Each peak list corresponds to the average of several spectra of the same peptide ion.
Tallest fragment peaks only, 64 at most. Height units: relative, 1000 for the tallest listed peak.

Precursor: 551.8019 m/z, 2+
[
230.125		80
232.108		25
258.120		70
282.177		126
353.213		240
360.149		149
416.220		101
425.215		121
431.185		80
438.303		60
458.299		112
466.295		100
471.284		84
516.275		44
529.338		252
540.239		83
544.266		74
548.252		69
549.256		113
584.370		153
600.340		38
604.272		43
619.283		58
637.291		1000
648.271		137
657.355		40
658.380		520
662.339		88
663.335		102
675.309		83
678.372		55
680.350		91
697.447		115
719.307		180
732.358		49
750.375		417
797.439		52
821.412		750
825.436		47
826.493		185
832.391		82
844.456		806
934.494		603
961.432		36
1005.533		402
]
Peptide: PAIALPDFMK
Estimated probability: 99%
Modified residues: none; Share of listed intensity explained: 53%; Cleavages seen: 8 of 9
Marked peaks:
| m/z | ion |
|---|---|
| 282.177 | b(3) |
| 353.213 | b(4) |
| 360.149 | int PDF |
| 425.215 | y(3) |
| 438.303 | a(5) |
| 466.295 | b(5) |
| 540.239 | y(4) |
| 619.283 | y(5)-H2O |
| 637.291 | y(5) |
| 678.372 | b(7) |
| 732.358 | y(6)-H2O |
| 750.375 | y(6) |
| 797.439 | a(8) |
| 821.412 | y(7) |
| 825.436 | b(8) |
| 934.494 | y(8) |
| 1005.533 | y(9) |

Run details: Material from Zea mays was analysed. Fragmentation technique: CID.